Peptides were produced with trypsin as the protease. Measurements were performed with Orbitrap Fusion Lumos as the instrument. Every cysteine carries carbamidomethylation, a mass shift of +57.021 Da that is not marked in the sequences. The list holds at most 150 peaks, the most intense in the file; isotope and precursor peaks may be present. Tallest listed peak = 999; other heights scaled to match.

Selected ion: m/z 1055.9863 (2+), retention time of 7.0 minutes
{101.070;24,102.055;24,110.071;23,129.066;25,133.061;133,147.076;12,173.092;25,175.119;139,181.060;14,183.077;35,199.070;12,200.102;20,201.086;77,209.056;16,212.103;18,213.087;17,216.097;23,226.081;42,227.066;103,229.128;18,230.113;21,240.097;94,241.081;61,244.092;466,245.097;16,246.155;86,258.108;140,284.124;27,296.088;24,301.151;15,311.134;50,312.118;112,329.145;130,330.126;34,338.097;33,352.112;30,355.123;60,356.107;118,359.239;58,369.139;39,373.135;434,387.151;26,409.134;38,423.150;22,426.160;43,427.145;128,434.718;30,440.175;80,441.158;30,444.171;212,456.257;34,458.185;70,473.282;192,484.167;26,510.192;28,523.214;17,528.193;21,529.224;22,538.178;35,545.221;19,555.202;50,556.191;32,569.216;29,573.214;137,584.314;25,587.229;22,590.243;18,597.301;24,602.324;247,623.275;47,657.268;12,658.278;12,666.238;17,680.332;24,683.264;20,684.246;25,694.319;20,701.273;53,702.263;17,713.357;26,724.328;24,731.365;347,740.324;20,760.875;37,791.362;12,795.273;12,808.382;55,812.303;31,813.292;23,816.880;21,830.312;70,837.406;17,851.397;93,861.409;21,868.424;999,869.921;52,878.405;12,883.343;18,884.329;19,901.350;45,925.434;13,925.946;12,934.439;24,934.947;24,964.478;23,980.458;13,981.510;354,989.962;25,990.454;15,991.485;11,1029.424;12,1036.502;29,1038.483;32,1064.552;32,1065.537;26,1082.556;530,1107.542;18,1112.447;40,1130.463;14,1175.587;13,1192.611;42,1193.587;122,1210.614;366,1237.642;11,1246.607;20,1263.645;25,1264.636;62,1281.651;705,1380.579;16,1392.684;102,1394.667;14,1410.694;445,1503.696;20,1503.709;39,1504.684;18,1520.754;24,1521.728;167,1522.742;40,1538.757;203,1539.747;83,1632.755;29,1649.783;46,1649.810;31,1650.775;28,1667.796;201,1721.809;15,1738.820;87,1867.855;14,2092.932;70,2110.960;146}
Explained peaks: 101.070 [imm Q], 102.055 [imm E], 110.071 [imm H], 173.092 [int EA-CO], 175.119 [y1+], 183.077 [int EA-H2O], 200.102 [int AQ], 201.086 [int EA], 212.103 [int QT-H2O], 216.097 [a2+], 226.081 [b2-H2O+], 227.066 [b2-NH3+], 229.128 [y2-NH3+], 230.113 [int QT], 240.097 [int QE-H2O], 244.092 [b2+], 245.097 [b2+ isotope], 246.155 [y2+], 258.108 [int QE], 301.151 [int AQT], 311.134 [int QEA-H2O], 312.118 [int EAE-H2O], 329.145 [int QEA], 330.126 [int EAE], 355.123 [b3-H2O+], 356.107 [b3-NH3+], 359.239 [y3+], 369.139 [int EQE-H2O], 373.135 [b3+], 387.151 [int EQE], 426.160 [b4-H2O+], 427.145 [b4-NH3+], 444.171 [b4+], 456.257 [y4-NH3+], 458.185 [int QEAE], 473.282 [y4+], 510.192 [int HEEN], 545.221 [a5+], 555.202 [b5-H2O+], 556.191 [b5-NH3+], 573.214 [b5+], 584.314 [y5-H2O+], 597.301 [y10-NH3++], 602.324 [y5+], 683.264 [b6-H2O+], 684.246 [b6-NH3+], 701.273 [b6+], 713.357 [y6-H2O+], 731.365 [y6+], 760.875 [y13-H2O++], 812.303 [b7-H2O+], 813.292 [b7-NH3+], 830.312 [b7+], 851.397 [y7-NH3+], 861.409 [y15-NH3++], 868.424 [y7+], 869.921 [y15++], 883.343 [b8-H2O+], 884.329 [b8-NH3+], 901.350 [b8+], 925.434 [y16-H2O++], 934.439 [y16++], 934.947 [y16++ isotope], 964.478 [y8-NH3+], 981.510 [y8+], 989.962 [y17-NH3++], 1064.552 [y9-H2O+], 1065.537 [y9-NH3+], 1082.556 [y9+], 1112.447 [b10-H2O+], 1130.463 [b10+], 1192.611 [y10-H2O+], 1193.587 [y10-NH3+], 1210.614 [y10+], 1263.645 [y11-H2O+], 1264.636 [y11-NH3+], 1281.651 [y11+], 1392.684 [y12-H2O+], 1410.694 [y12+], 1520.754 [y13-H2O+], 1521.728 [y13-NH3+], 1522.742 [y13-NH3+ isotope], 1538.757 [y13+], 1539.747 [y13+ isotope], 1649.783 [y14-H2O+], 1650.775 [y14-H2O+ isotope], 1667.796 [y14+], 1721.809 [y15-NH3+], 1738.820 [y15+], 2110.960 [precursor+]
Suggested sequence: DQEAEQEAQTIHEENIAR (prob. 0.99)
Modified residues: none; Elemental formula: C85H135N27O36; Matched intensity: 86%; Bonds covered: 16 of 17; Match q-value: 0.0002